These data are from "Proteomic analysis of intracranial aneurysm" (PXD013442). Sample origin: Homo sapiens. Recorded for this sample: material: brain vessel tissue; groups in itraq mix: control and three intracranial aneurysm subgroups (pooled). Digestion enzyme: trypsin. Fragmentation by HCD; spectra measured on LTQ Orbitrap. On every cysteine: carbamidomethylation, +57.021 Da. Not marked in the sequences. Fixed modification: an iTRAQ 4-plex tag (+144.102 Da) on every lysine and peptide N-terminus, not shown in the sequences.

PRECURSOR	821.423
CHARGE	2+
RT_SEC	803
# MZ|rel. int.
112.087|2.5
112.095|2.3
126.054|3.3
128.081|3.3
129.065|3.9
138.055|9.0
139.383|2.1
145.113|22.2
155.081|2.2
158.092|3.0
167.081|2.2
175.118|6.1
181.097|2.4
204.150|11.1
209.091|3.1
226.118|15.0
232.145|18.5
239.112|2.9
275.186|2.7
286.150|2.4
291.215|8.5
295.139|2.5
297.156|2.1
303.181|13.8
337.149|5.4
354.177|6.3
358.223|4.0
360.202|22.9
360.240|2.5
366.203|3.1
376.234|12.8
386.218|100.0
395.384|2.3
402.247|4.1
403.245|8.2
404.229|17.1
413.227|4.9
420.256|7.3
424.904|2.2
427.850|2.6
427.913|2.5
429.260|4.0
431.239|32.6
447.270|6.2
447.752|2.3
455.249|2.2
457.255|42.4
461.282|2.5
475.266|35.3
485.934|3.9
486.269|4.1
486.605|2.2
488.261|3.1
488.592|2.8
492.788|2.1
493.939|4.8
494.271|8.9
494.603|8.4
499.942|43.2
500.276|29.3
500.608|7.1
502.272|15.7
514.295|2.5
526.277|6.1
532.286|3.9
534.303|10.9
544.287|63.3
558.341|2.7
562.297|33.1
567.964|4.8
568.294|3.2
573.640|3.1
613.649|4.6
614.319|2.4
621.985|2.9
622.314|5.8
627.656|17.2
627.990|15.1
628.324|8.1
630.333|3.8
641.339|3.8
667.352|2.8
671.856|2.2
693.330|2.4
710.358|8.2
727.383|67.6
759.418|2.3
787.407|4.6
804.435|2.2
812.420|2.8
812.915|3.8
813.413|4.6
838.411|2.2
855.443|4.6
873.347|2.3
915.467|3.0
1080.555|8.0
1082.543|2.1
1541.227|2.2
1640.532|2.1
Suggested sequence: SATASPQQPQAQQR
Match confidence: 99%
Molecular formula: C64[13C]3H112N23[15N]O24
Theoretical neutral mass: 1640.8352 Da
Measured neutral mass: 1640.831 Da
Peak annotations:
112.087 → imm. R-NH3
158.092 → y1-NH3
175.118 → y1
204.150 → a1
226.118 → internal PQ
232.145 → b1
275.186 → a2
286.150 → y2-NH3
297.156 → internal PQA
303.181 → b2
354.177 → internal PQQ
376.234 → a3
386.218 → b3-H2O
404.229 → b3
413.227 → y3-H2O
431.239 → y3
447.270 → a4
457.255 → b4-H2O
475.266 → b4
502.272 → y4
534.303 → a5
544.287 → b5-H2O
562.297 → b5
630.333 → y5
641.339 → b6-H2O
710.358 → y6-NH3
727.383 → y6
759.418 → a7
787.407 → b7
812.420 → prec-H2O++
812.915 → prec-NH3++
813.413 → prec-NH3++ isotope
838.411 → y7-NH3
855.443 → y7
915.467 → b8
1080.555 → y9